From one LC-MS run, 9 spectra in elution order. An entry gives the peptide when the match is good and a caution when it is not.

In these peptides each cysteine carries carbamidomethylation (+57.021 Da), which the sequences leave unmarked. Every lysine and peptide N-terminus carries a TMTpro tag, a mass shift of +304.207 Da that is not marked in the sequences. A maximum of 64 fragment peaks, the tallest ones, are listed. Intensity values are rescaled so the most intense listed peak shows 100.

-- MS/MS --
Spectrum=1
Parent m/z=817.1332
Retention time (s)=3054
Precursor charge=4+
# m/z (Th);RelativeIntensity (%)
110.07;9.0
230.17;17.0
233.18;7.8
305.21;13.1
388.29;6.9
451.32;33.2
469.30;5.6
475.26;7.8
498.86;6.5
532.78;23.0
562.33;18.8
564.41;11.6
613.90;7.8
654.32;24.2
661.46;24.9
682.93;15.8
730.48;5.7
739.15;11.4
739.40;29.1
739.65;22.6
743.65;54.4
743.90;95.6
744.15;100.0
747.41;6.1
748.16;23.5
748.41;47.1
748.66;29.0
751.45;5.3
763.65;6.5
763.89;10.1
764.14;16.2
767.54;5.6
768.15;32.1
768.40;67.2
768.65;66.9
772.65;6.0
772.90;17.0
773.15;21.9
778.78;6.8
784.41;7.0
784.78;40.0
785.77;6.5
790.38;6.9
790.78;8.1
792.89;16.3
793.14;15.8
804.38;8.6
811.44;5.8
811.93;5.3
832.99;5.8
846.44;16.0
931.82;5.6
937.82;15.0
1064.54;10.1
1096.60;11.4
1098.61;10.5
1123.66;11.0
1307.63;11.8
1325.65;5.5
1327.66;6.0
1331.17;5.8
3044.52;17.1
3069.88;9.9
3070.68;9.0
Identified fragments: 451.32 -> y1, 654.32 -> b8-H3PO4 2+, 532.78 -> b6-H3PO4 2+, 305.21 -> tag ion, 1307.63 -> b8-H3PO4, 564.41 -> y2, 1064.54 -> b6-H3PO4, 110.07 -> immonium H, 804.38 -> b10-H3PO4 2+, 613.90 -> y5 2+, 475.26 -> b5-H3PO4 2+, 498.86 -> y3 2+
Call: RQQYS(ph)DQDYHS(ph)S(ph)TEKLK (70%)

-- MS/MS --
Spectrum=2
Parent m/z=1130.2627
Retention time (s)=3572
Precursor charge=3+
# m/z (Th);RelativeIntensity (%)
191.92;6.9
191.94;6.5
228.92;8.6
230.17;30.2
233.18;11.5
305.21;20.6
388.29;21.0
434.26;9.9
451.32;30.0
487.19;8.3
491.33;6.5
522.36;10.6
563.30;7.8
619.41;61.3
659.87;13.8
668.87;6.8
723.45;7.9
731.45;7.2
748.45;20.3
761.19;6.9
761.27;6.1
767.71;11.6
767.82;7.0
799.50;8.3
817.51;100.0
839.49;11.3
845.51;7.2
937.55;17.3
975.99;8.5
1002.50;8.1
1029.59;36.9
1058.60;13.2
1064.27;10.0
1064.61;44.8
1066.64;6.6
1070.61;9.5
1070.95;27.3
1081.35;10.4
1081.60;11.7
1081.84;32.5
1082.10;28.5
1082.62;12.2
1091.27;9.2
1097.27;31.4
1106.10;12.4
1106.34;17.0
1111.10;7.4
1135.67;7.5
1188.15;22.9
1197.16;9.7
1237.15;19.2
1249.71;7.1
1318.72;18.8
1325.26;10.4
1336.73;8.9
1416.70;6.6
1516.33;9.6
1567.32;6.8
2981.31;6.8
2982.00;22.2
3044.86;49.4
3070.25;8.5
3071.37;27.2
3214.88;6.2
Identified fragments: 817.51 -> y5, 619.41 -> y3, 1029.59 -> y7, 1097.27 -> parent-H3PO4 3+, 451.32 -> y1, 305.21 -> tag ion, 748.45 -> int. VSEK, 1237.15 -> b14-H3PO4 2+, 937.55 -> y12 2+, 839.49 -> y10 2+, 522.36 -> y2, 434.26 -> b1, 799.50 -> y5-H2O, 563.30 -> b2, 1135.67 -> b5-H3PO4, 845.51 -> int. PVSEK, 731.45 -> y8 2+, 1249.71 -> b6-H3PO4, 1066.64 -> b4, 1416.70 -> b7-H3PO4
Call: EEAKS(ph)NS(ph)PVSEKPDPTPAK picked at isotope +1 (80%); alternatively EEAKSNS(ph)PVS(ph)EKPDPTPAK picked at isotope +1 (10%); alternatively EEAKS(ph)NSPVS(ph)EKPDPTPAK picked at isotope +1 (5%)

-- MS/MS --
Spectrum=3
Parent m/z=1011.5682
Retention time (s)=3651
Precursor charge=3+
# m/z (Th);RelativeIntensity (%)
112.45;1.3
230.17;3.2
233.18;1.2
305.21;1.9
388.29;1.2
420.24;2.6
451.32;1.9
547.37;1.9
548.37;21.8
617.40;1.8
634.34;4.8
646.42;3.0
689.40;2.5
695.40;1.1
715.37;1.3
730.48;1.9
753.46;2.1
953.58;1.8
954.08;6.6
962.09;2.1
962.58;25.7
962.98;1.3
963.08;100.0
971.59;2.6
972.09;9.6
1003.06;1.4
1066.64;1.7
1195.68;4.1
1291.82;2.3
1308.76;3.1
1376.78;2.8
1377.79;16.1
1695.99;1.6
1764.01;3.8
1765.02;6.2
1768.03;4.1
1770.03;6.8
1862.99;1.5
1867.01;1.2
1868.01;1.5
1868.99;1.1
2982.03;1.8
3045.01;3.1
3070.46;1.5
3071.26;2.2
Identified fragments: 1195.68 -> y7, 1308.76 -> y8, 305.21 -> tag ion, 451.32 -> y1, 547.37 -> y2-NH3, 1066.64 -> y6
Call: AGNTAMAAGQDKLELELM(ox)LK (85%)

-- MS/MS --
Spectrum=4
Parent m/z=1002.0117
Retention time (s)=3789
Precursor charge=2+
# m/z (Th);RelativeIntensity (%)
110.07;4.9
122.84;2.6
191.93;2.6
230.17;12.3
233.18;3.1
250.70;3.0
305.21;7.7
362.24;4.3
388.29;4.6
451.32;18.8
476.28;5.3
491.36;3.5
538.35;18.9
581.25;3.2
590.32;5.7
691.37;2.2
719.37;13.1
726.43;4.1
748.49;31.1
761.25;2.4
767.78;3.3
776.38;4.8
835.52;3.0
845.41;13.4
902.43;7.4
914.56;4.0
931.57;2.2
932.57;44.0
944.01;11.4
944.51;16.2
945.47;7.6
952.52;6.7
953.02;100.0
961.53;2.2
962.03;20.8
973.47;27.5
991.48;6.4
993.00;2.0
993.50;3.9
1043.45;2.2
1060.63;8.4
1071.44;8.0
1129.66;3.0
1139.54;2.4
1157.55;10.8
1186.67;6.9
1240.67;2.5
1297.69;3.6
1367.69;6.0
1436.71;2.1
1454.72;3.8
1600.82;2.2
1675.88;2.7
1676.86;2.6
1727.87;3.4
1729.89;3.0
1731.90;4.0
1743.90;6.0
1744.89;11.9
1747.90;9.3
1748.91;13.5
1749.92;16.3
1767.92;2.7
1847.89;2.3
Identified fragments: 953.02 -> parent-H3PO4 2+, 932.57 -> y6, 748.49 -> y4, 973.47 -> b8-H3PO4, 538.35 -> y2, 451.32 -> y1, 845.41 -> b6-H3PO4, 719.37 -> b4, 1157.55 -> b10-H3PO4, 1060.63 -> y8, 1071.44 -> b8, 305.21 -> tag ion, 902.43 -> b7-H3PO4, 1186.67 -> y10-H3PO4, 1367.69 -> b12-H3PO4, 590.32 -> b3, 476.28 -> b2, 776.38 -> b5, 362.24 -> b1, 914.56 -> y6-H2O, 993.50 -> parent-NH3 2+, 1454.72 -> b13-H3PO4, 835.52 -> y5, 1129.66 -> y9-H3PO4, 1043.45 -> a8, 691.37 -> a4, 993.00 -> parent-H2O 2+
Call: GNNEGS(ph)GAPSPLSK (99%)

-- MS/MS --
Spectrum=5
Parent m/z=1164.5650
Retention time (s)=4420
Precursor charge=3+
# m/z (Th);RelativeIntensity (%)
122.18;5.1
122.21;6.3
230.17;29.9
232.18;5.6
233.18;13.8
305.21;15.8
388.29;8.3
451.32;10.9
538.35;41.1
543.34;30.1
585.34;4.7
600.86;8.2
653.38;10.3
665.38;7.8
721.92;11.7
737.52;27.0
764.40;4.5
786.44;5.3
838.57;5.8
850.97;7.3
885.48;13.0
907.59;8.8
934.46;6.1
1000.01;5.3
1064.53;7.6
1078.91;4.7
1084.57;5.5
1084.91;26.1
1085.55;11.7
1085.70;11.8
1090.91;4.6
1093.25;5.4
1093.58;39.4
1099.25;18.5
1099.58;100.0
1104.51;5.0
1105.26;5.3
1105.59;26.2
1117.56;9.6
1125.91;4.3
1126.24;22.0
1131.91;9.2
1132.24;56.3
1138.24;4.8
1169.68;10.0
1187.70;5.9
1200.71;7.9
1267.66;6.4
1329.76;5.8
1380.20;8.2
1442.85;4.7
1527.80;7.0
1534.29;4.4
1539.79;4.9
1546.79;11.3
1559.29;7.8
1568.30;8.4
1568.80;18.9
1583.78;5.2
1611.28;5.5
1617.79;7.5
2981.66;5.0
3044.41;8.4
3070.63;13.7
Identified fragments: 737.52 -> b1, 305.21 -> tag ion, 600.86 -> b5 2+, 1200.71 -> b5, 838.57 -> b2
Call: KTQSFYMSSAGPSEYCPSERTINEI picked at isotope +1 (20%); alternatively KTQSFYMSSAGPSEYCPSERTIN(deam)EI (15%)

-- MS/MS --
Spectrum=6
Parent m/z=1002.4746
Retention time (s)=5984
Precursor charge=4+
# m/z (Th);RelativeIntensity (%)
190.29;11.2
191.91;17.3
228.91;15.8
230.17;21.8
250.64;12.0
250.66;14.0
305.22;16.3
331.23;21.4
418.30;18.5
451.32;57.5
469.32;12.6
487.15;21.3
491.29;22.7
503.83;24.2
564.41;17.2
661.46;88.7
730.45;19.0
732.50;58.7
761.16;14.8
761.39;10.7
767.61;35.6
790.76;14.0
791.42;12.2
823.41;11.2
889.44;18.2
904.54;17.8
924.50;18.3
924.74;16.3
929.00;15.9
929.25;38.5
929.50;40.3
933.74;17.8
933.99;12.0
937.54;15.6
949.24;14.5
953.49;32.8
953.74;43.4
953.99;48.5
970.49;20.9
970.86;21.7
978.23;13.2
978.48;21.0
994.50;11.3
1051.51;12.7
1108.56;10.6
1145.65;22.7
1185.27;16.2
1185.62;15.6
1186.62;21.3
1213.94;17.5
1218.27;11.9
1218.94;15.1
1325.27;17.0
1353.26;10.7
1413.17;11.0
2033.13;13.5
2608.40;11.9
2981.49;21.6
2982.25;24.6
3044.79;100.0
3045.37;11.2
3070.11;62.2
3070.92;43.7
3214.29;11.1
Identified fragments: 661.46 -> y3, 732.50 -> y4, 451.32 -> y1, 503.83 -> b4-H3PO4 2+, 1145.65 -> y9, 331.23 -> y3 2+, 418.30 -> b1, 904.54 -> y6, 564.41 -> y2, 305.22 -> tag ion, 469.32 -> b3 2+
Call: LSKS(ph)GS(ph)EDEMKDADES(ph)PGSGDAPLK (75%); alternatively LS(ph)KSGS(ph)EDEMKDADES(ph)PGSGDAPLK (5%)

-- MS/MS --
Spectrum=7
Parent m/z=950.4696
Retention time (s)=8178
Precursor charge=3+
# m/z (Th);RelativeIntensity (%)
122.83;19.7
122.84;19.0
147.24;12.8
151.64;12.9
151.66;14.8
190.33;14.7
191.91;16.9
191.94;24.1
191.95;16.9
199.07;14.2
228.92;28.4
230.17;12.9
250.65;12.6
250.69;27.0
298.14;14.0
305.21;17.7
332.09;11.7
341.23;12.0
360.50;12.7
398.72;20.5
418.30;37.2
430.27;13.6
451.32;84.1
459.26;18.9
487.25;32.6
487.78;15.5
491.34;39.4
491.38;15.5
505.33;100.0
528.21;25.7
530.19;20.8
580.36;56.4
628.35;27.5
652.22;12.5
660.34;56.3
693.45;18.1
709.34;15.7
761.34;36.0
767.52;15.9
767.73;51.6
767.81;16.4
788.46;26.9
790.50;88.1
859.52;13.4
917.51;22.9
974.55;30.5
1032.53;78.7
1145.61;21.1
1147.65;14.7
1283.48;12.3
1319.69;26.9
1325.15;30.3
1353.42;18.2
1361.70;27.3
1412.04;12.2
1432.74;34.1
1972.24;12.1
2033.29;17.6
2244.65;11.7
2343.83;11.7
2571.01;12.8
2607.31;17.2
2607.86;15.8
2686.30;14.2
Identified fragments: 505.33 -> b2, 790.50 -> y4, 451.32 -> y1, 1032.53 -> b6, 580.36 -> y2, 660.34 -> y9-H3PO4 2+, 418.30 -> b1, 974.55 -> y6-H3PO4, 1319.69 -> y9-H3PO4, 788.46 -> b4, 528.21 -> int. PWED, 917.51 -> b5, 1145.61 -> b7, 693.45 -> y3, 305.21 -> tag ion, 709.34 -> y9 2+, 487.78 -> y6-H3PO4 2+, 430.27 -> y5-H3PO4 2+, 859.52 -> y5-H3PO4
Call: LSPWEDLSQAPTM(ox)DS(ph)PLEK picked at isotope +1 (98%)

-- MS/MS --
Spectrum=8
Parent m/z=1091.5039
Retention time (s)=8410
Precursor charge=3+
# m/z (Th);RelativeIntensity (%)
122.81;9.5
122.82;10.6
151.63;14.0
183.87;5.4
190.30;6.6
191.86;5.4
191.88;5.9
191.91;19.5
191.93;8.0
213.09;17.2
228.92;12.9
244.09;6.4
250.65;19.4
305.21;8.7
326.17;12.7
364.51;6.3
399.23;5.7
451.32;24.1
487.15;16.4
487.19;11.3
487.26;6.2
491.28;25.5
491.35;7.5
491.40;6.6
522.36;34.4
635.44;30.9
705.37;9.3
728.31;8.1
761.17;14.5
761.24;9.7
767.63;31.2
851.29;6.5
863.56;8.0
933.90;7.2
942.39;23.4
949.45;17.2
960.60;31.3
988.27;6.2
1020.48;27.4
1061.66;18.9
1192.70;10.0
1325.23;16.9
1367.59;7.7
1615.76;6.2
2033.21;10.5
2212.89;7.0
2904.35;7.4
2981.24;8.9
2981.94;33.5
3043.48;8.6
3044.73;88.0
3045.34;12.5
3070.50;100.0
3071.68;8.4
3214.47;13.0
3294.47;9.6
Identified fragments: 522.36 -> y2, 960.60 -> y6, 635.44 -> y3, 1020.48 -> b7, 451.32 -> y1, 1061.66 -> y7, 949.45 -> b6, 326.17 -> int. PDI, 1192.70 -> y8, 705.37 -> b4, 305.21 -> tag ion, 863.56 -> y5, 1367.59 -> b10-H3PO4
Call: IGDDEDAYS(ph)DSEGNEVMTPDILAK (70%); alternatively IGDDEDAYSDS(ph)EGNEVMTPDILAK (20%)

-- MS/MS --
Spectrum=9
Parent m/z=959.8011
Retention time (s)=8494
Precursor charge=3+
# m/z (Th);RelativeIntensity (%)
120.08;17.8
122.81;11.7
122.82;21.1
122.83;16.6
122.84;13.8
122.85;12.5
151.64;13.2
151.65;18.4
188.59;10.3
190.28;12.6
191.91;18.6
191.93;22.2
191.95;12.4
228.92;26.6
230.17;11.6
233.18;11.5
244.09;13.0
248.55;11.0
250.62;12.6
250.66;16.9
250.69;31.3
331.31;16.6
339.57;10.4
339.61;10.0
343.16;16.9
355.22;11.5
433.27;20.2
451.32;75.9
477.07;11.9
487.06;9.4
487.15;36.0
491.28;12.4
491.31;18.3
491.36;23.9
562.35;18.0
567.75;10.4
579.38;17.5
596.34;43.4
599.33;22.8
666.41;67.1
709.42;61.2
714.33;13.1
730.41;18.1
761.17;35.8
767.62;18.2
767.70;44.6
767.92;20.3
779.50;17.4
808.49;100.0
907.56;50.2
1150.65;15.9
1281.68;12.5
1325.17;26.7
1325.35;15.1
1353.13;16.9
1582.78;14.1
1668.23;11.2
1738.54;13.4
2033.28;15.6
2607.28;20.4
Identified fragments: 808.49 -> b4, 451.32 -> y1, 666.41 -> y3, 709.42 -> b3, 907.56 -> b5, 596.34 -> b2, 599.33 -> y8-H3PO4 2+, 433.27 -> b1, 562.35 -> y2-NH3, 120.08 -> immonium F, 579.38 -> y2, 779.50 -> y4, 343.16 -> int. VQD, 1150.65 -> b7, 1582.78 -> b11, 244.09 -> int. QD, 1281.68 -> b8, 491.28 -> y6 2+
Call: QYIVVQDMDDAFS(ph)DSLSQK (60%); alternatively QYIVVQDMDDAFSDS(ph)LSQK (40%)

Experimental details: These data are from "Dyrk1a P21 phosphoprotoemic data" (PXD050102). The biological source of the sample is Mus musculus. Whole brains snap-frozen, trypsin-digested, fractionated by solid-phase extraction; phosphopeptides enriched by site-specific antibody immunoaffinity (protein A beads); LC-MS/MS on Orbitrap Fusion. The sample: material: whole brain; time: postnatal day 21; extract: phosphopeptide immunoaffinity enrichment. The digestion used trypsin. How were the spectra acquired? On Orbitrap Fusion, using HCD.